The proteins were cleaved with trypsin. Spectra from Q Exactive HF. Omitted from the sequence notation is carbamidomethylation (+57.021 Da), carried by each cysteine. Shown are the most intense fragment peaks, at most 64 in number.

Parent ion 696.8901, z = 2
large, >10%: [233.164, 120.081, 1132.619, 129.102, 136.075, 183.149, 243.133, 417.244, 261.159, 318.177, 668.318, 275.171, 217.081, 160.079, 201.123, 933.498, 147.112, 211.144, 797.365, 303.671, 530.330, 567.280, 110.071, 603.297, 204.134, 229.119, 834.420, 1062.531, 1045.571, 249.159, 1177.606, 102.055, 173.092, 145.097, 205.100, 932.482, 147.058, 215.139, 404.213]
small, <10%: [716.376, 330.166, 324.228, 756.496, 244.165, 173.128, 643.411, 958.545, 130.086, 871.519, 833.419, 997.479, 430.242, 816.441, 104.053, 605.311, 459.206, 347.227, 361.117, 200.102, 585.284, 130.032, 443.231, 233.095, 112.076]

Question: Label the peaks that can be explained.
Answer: 147.11 -> y1+ +K; 318.18 -> y3+ +GN; 417.24 -> y4+ +V; 530.33 -> y5+ +L; 643.41 -> y6+ +L; 756.50 -> y7+ +L; 871.52 -> y8+ +D; 958.55 -> y9+ +S; 1045.57 -> y10+ +S; 261.16 -> b2+ +FI; 1132.62 -> b11+; 129.10 -> y1-H2O+; 130.09 -> y1-NH3+; 233.16 -> a2+; 173.13 -> int(IS-CO); 201.12 -> int(IS); 229.12 -> int(DL); 120.08 -> immonium F

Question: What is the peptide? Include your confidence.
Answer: FISSSDLLLVGNK (confident)
Apparently also in the isolation window: TDLEVEVEELSK, charge 2, m/z 695.85; its peaks: 217.08 -> b2+; 330.17 -> b3+; 347.23 -> y3+; 459.21 -> b4+; 605.31 -> y5+; 833.42 -> y7+